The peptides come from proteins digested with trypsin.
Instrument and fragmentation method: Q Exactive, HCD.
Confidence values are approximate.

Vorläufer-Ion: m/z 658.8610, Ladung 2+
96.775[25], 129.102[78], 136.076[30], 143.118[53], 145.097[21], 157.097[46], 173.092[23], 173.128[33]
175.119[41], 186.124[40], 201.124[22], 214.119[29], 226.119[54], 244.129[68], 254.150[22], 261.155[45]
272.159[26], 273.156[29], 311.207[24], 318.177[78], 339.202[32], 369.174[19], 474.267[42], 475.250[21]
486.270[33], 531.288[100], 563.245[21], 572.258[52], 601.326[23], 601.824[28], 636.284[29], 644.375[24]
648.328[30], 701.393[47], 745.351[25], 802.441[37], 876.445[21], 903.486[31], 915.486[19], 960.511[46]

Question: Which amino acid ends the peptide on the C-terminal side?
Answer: Glycine, G.

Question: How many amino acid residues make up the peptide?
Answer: It has 16 residues.

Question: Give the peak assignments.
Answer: [(261.155, "y3 +KGG"), (318.177, "y4 +G"), (474.267, "y6 +GV"), (531.288, "y7 +G"), (644.375, "y8 +I"), (701.393, "y9 +G"), (802.441, "y10 +T"), (903.486, "y11 +T"), (960.511, "y12 +G"), (157.097, "b2 +GV"), (244.129, "b3 +S"), (226.119, "b3-H2O"), (339.202, "b4-H2O"), (129.102, "a2"), (173.128, "SL-CO internal"), (186.124, "GK internal"), (201.124, "SL internal"), (214.119, "GGV internal"), (254.150, "LGT-H2O internal"), (272.159, "LGT internal")]

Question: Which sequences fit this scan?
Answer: GVSLGTTGIGGVGKGG (0.99)

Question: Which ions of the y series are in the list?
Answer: y3, y4, y6, y7, y8, y9, y10, y11 and y12.

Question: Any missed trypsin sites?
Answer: Total missed: 1 (after K14).